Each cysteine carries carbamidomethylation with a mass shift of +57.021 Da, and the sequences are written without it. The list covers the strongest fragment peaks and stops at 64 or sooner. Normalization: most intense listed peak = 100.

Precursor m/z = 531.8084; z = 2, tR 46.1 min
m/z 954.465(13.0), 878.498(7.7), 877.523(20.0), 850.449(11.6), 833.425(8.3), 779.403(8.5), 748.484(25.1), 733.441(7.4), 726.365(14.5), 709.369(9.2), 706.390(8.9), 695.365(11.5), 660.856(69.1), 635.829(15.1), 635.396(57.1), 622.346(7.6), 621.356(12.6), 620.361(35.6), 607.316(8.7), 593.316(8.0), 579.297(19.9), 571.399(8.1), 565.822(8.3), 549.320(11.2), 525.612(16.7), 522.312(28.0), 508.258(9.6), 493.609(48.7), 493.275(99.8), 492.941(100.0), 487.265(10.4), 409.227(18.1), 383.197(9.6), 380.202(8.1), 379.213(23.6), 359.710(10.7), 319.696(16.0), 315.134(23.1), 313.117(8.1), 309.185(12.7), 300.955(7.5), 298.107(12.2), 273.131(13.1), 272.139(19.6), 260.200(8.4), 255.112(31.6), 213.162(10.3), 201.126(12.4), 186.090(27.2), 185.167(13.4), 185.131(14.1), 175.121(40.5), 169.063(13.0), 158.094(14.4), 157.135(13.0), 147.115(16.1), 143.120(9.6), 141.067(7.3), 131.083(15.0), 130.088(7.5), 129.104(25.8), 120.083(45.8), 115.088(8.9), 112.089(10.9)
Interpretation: ANEILLAYR - 99%
Precursor mass error: +14.4 ppm
Share of listed intensity explained: 23%
Backbone bonds with an ion: 6 of 8
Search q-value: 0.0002
Residues whose order the peaks leave open: A1-N2, A7-Y8
Labelled peaks:
112.089 → imm R-NH3
158.094 → a2
169.063 → b2-NH3
175.121 → y1
186.090 → b2
298.107 → b3-NH3
315.134 → b3
409.227 → y3
522.312 → y4
635.396 → y5
748.484 → y6
877.523 → y7

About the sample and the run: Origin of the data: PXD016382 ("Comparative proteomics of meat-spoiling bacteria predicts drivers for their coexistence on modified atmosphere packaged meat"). Experimental condition: material: bacterial cells; medium: meat simulation medium; time: exponential growth phase. The proteins were cleaved with trypsin. Measured on Q Exactive HF-X (HCD).